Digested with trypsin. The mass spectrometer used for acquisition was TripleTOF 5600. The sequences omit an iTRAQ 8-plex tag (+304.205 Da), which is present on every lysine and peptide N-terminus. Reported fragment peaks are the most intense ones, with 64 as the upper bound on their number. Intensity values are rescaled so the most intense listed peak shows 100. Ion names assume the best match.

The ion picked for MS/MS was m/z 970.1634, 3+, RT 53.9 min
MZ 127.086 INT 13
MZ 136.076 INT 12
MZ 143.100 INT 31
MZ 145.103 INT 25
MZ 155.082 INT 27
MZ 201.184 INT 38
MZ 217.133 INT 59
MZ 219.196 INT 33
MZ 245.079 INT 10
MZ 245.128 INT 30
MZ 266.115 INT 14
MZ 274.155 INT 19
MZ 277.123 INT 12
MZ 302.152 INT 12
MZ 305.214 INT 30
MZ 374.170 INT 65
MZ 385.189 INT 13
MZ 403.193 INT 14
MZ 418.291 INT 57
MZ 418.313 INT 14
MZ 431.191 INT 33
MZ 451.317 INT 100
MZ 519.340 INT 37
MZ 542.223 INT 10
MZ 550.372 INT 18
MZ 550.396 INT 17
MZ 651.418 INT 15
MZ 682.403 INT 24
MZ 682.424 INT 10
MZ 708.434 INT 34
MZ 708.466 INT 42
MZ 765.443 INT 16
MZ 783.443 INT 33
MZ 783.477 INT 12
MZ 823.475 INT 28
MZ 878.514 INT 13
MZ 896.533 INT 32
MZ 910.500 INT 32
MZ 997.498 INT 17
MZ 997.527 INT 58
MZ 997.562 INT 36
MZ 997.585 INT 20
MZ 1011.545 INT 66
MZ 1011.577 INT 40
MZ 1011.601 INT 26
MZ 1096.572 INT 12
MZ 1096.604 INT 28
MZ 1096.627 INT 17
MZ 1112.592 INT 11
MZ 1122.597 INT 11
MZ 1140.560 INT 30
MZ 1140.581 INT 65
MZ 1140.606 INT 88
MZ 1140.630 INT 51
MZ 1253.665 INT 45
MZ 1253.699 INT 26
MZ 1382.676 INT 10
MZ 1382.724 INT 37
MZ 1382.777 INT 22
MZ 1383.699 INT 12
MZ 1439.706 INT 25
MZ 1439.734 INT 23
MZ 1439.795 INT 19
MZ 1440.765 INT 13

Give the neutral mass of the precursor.
Neutral mass: 2907.468 Da; formula: (m/z − 1.00728) × 3.

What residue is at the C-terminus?
K (lysine).

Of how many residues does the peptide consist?
21 amino acid residues.

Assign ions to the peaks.
ion	m/z
Imm-Y	136.076
PFE internal	374.170
b(1)	418.291
EGPF internal	431.191
y(1)	451.317
b(2)	519.340
y(2)	550.396
y(3)	651.418
b(3)	682.403
y(4)	708.466
b(4)-H2O	765.443
b(4)	783.443
y(5)	823.475
b(5)-H2O	878.514
b(5)	896.533
y(6)	910.500
y(7)	997.562
b(6)	1011.577
y(8)	1096.604
b(7)-H2O	1122.597
b(7)	1140.606
b(8)	1253.699
b(9)	1382.724
b(10)	1439.734

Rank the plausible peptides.
LTYTLDEIEGPFEVSSDGTVK
Estimated probability: 0.99